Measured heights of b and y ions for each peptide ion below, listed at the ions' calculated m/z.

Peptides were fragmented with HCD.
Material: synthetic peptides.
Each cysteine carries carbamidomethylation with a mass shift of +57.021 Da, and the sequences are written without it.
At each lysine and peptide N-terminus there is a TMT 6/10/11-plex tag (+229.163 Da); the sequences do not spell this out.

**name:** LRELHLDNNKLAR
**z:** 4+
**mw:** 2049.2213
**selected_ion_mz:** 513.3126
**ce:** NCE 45
# M/Z	rel. int.	annotation
878.541	3.0	b5
741.482	3.0	b4
667.873	10.0	b9 2+
655.381	8.0	y9 2+
610.851	13.0	b8 2+
586.851	16.0	y8 2+
564.670	6.0	b10 3+
553.830	25.0	b7 2+
530.309	11.0	y7 2+
499.355	3.0	b2
496.316	8.0	b6 2+
472.796	24.0	y6 2+
439.774	28.0	b5 2+
437.256	3.0	y9 3+
407.570	4.0	b8 3+
371.245	7.0	b4 2+
369.556	5.0	b7 3+
359.240	6.0	y3
343.254	10.0	b1
331.213	4.0	b6 3+
314.703	10.0	b3 2+
250.181	12.0	b2 2+
246.156	7.0	y2
175.119	100.0	y1
//

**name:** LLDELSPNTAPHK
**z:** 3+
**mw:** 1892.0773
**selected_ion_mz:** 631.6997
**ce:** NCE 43
# M/Z	rel. int.	annotation
1283.704	1.0	b10
1111.620	3.0	b8
993.568	3.0	y7
900.524	41.0	b6
896.515	1.0	y6
813.492	41.0	b5
782.472	5.0	y5
700.408	91.0	b4
681.424	7.0	y4
610.387	84.0	y3
571.365	74.0	b3
513.335	55.0	y2
456.338	21.0	b2
376.276	100.0	y1
343.254	26.0	b1
305.697	24.0	y3 2+
257.171	64.0	y2 2+
//

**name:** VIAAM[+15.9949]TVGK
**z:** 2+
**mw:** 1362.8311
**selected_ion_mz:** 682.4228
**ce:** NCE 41
# M/Z	rel. int.	annotation
1035.607	2.0	y8
922.523	2.0	y7
851.486	2.0	y6
832.480	3.0	b6
731.432	3.0	b5
633.413	27.0	y4
584.397	38.0	b4
532.366	53.0	y3
513.360	52.0	b3
442.323	58.0	b2
433.297	51.0	y2
376.276	21.0	y1
329.239	100.0	b1
//

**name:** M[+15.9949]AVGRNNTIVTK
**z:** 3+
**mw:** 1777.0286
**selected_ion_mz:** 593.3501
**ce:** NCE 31
# M/Z	rel. int.	annotation
701.422	100.0	y11 2+
689.476	33.3	y4
576.392	100.0	y3
477.323	66.7	y2
//

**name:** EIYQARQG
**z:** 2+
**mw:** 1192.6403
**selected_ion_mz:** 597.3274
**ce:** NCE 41
# M/Z	rel. int.	annotation
834.456	30.0	b5
763.419	70.0	b4
722.358	54.0	y6
635.360	72.0	b3
559.811	2.0	b7 2+
559.295	12.0	y5
495.782	23.0	b6 2+
472.297	100.0	b2
431.236	10.0	y4
360.199	10.0	y3
204.098	12.0	y2
//